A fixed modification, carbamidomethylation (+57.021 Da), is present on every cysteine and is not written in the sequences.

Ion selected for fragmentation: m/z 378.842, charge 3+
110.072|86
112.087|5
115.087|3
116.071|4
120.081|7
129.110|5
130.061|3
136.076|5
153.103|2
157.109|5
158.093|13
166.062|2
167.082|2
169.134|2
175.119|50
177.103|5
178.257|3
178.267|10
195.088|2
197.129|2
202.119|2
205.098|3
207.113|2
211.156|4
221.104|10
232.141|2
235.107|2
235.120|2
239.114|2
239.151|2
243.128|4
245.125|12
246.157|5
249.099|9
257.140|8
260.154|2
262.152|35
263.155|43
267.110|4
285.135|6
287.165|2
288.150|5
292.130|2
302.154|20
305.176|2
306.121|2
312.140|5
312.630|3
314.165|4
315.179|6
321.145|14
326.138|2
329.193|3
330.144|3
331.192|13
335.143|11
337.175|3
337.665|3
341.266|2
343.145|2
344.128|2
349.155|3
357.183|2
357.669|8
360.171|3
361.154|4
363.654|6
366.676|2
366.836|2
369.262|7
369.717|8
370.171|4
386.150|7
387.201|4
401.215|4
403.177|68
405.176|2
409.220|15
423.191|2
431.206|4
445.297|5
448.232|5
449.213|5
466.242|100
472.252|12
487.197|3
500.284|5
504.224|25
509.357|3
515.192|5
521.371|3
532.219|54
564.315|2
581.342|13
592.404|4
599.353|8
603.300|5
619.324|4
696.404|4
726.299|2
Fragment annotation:
y1 +R: 175.12
y2 +S: 262.15
y3 +F: 409.22
y4 +G: 466.24
y5 +H: 603.30
y5++: 302.15
y6++ +E: 366.68
b2 +RM: 288.15
b3 +D: 403.18
b4 +E: 532.22
b5++ +H: 335.14
b6 +G: 726.30
b6++: 363.65
y1-H2O: 157.11
y1-NH3: 158.09
y2-NH3: 245.13
y4-H2O: 448.23
y4-NH3: 449.21
y6-H2O++: 357.67
b3-NH3: 386.15
b4-NH3: 515.19
b5-H2O++: 326.14
a2: 260.15
a4: 504.22
internal GF-CO: 177.10
internal HG: 195.09
internal GF: 205.10
internal FS-CO: 207.11
internal FS: 235.11
internal EH-CO: 239.11
internal EH-H2O: 249.10
internal EH: 267.11
internal GFS: 292.13
imm H: 110.07
imm R-NH3: 112.09
imm F: 120.08
What it could be:
* RMDEHGFSR (0.99)
Modifications: none
Explained intensity: 65%
Bond coverage: 7 of 8
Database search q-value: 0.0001
Source protein: Plasmid partitioning protein RepBc (repBc, Q2K1S8)
Residues whose order the peaks leave open: R1-M2

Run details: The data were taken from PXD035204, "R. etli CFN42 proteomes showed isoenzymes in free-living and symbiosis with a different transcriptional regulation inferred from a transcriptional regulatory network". This one is from Rhizobium etli CFN 42. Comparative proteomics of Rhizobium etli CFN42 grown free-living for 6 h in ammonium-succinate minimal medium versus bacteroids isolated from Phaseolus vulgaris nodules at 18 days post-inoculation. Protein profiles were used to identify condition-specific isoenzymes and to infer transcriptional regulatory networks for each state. Sample conditions: strain: CFN42; material: free-living cells; setting: free-living culture; time: 6 h growth; medium: minimal medium with ammonium chloride and succinate. Digestion was done with trypsin. Instrument = LTQ; fragmentation = HCD.